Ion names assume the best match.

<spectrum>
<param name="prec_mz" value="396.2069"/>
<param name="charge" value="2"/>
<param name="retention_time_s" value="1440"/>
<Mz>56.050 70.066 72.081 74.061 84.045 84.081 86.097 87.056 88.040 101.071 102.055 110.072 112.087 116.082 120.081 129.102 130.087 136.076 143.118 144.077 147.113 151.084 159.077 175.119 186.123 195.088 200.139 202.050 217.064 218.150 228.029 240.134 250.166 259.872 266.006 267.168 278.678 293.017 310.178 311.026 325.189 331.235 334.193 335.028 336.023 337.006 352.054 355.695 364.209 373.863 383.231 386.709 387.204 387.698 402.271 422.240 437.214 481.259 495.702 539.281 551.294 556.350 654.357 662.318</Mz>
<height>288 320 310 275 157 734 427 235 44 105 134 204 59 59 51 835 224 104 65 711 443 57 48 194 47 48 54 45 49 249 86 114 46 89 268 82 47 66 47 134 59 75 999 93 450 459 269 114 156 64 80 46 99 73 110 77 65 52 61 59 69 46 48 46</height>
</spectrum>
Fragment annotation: 147.113 (y1+), 218.150 (y2+), 331.235 (y3+), 402.271 (y4+), 129.102 (y1-H2O+), 130.087 (y1-NH3+), 200.139 (y2-H2O+), 364.209 (precursor-CH4SO++), 387.204 (precursor-H2O++), 387.698 (precursor-NH3++), 84.045 (Q-NH3 immonium), 84.081 (K-NH3 immonium), 86.097 (L/I immonium), 87.056 (N immonium), 101.071 (Q immonium)
Candidate: M[Oxidation]NQALAK, confident
Calculated mass: 790.4007 Da
Share of listed intensity explained: 35%
Bond coverage: 4 of 6
Protein: HAUS augmin-like complex subunit 2 (HAUS2, Q9NVX0)
Location: 166-172
Protein's organism: Homo sapiens

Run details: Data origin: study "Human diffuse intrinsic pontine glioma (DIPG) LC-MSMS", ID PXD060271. Species sampled: Homo sapiens. Digestion protease: trypsin. Which instrument and fragmentation? Q Exactive HF and HCD.